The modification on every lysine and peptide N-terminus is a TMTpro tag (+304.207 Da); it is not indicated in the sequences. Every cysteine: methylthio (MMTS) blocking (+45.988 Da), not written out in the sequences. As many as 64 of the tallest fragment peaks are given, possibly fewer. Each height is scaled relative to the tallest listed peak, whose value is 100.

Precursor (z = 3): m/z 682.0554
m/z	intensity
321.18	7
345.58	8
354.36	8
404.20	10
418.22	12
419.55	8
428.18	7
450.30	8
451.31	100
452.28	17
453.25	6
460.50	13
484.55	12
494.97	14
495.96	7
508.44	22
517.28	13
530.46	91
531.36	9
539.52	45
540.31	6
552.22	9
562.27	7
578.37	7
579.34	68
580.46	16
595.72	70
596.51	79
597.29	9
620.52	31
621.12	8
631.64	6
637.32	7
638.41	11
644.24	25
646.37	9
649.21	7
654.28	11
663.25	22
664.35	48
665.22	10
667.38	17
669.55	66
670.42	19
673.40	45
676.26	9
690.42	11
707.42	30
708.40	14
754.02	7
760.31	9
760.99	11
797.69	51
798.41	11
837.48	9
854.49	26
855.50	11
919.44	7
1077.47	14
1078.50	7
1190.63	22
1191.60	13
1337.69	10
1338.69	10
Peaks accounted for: y1 at 451.31, y2 at 579.34, y3 at 707.42, y3^2 at 354.36, y4 at 854.49, y5^2 at 484.55, b5 at 919.44, b7 at 1077.47, b7^2 at 539.52, b8 at 1190.63, b8^2 at 595.72, b9 at 1337.69, b9^2 at 669.55, b11^2 at 797.69, y2-NH3 at 562.27, y3-NH3 at 690.42, y4-NH3 at 837.48, b6-H2O^2 at 494.97, b7-H2O^2 at 530.46, y1 iso1 at 452.28, y2 iso1 at 580.46, y3 iso1 at 708.40, y4 iso1 at 855.50, b7 iso1 at 1078.50, b8 iso1 at 1191.60, b9 iso1 at 1338.69
Putative peptide: QNQMLSALFQQK (confident, 99%)
Mods: only the fixed ones | Elemental formula: C78[13C]14H152N20[15N]4O25S | Precursor mass error: +0.6 ppm | Matched intensity: 57% | Bond coverage: 6 of 11 | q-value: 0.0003 | Species: Homo sapiens | Residues whose order the peaks leave open: Q1-L5, S6-A7

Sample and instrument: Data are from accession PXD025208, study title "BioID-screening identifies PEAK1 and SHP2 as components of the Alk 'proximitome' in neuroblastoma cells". The sample under study is from Homo sapiens. The sample: strain: neuroblastoma cell line expressing inducible ALK-BirA*; material: cells; extract: streptavidin pull-down of biotinylated proteins. Proteins were digested with trypsin. The peptide ions were fragmented by CID; the mass spectrometer was Orbitrap Fusion Lumos. Low-resolution MS/MS; allow 0.5 m/z on fragment masses.